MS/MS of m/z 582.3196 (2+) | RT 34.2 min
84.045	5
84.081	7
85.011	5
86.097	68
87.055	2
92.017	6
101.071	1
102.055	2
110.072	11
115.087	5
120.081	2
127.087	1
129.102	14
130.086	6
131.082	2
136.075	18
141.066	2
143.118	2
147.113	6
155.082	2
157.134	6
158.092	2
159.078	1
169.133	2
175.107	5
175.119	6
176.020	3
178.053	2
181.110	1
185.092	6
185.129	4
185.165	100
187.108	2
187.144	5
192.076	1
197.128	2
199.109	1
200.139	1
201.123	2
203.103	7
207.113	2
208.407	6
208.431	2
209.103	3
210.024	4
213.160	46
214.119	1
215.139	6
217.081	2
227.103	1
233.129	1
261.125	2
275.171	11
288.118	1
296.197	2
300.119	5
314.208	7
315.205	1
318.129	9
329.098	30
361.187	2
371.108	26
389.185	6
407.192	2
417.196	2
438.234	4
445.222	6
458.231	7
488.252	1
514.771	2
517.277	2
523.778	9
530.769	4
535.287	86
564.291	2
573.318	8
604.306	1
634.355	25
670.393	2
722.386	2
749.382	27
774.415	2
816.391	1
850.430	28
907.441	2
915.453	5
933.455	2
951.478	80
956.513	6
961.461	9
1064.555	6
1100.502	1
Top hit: VLTTDVPYGAK
Reliability: firm, 99%
Modified residues: none; Chemical formula: C53H86N12O17; Monoisotopic mass: 1162.6234 Da; Precursor error: +1.1 ppm; Cleavages seen: 9 of 10; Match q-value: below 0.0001; Protein match: M20/M25/M40 family peptidase (RAM_47260, A0A9R0P7Z8); Position in protein: 360-370; Order not fixed by the main ion series: G9-A10
What each peak is: 84.081 is immonium K-17, 86.097 is immonium L/I, 129.102 is y1-18, 130.086 is y1-17, 136.075 is immonium Y, 147.113 is y1, 169.133 is int(VP-28), 175.107 is int(TT-28), 185.092 is int(TT-18), 185.165 is a2, 187.144 is int(LT-28), 197.128 is int(VP), 200.139 is y2-18, 201.123 is y2-17, 203.103 is int(TT), 213.160 is b2, 215.139 is int(LT), 217.081 is int(TD), 233.129 is int(PY-28), 261.125 is int(PY), 275.171 is y3, 296.197 is b3-18, 300.119 is int(TTD-18), 314.208 is b3, 318.129 is int(TTD), 417.196 is int(TTDV), 438.234 is y4, 523.778 is y10-18(2+), 535.287 is y5, 573.318 is precursor-18(2+), 634.355 is y6, 749.382 is y7, 850.430 is y8, 951.478 is y9, 1064.555 is y10

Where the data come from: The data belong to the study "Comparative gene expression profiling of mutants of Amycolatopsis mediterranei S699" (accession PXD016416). The analysed material came from Amycolatopsis mediterranei S699. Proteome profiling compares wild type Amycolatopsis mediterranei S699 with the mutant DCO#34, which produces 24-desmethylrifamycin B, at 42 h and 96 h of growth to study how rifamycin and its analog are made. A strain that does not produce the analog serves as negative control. The sample: material: cells. Cleaved with trypsin. Run on Q Exactive.